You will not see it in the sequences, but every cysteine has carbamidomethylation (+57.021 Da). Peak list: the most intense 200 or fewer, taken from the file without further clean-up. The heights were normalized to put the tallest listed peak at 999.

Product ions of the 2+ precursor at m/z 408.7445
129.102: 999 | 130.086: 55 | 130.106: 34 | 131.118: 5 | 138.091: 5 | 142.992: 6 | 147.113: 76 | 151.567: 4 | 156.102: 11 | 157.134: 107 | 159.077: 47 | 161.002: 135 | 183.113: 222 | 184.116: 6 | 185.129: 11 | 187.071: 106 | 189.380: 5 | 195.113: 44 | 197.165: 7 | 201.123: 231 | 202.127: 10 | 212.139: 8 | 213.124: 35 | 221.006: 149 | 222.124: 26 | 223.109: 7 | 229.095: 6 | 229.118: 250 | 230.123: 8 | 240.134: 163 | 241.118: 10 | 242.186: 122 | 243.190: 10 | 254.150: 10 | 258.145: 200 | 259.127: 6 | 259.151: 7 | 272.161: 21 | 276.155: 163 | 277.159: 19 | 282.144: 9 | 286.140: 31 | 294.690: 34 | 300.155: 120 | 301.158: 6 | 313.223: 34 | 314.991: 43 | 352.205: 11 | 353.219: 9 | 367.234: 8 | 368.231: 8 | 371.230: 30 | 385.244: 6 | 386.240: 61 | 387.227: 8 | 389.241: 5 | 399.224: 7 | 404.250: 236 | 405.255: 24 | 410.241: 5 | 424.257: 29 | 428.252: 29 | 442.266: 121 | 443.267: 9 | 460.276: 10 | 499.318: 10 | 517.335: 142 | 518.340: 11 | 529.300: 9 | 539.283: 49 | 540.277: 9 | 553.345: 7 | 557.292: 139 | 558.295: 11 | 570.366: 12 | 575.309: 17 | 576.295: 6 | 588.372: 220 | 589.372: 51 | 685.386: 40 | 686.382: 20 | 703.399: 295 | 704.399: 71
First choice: LDALKEK
ID confidence: 0.99
Modifications: none | Mass error: -1.0 ppm | Backbone bonds with an ion: 6 of 6
Assigned peaks: y1-H2O = 129.10; y1-NH3 = 130.09; y1-H2O isotope = 130.11; y1 = 147.11; int. AL-CO = 157.13; int. DA-CO = 159.08; int. AL = 185.13; int. DA = 187.07; a2 = 201.12; a2 isotope = 202.13; b2 = 229.12; b2 isotope = 230.12; int. LK = 242.19; int. LK isotope = 243.19; y2-H2O = 258.15; y2-NH3 = 259.13; y2-H2O isotope = 259.15; a3 = 272.16; y2 = 276.16; y2 isotope = 277.16; b3-H2O = 282.14; y5²⁺ = 294.69; b3 = 300.16; b3 isotope = 301.16; int. ALK = 313.22; y6²⁺ = 352.21; int. LKE-H2O = 353.22; int. LKE = 371.23; y3-H2O = 386.24; y3-NH3 = 387.23; y3 = 404.25; y3 isotope = 405.26; int. DALK = 428.25; int. ALKE = 442.27; int. ALKE isotope = 443.27; y4 = 517.34; y4 isotope = 518.34; y5-H2O = 570.37; y5 = 588.37; y5 isotope = 589.37; y6-H2O = 685.39; y6 = 703.40; y6 isotope = 704.40

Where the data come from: Protein cleavage by trypsin. Instrument: Q Exactive, HCD.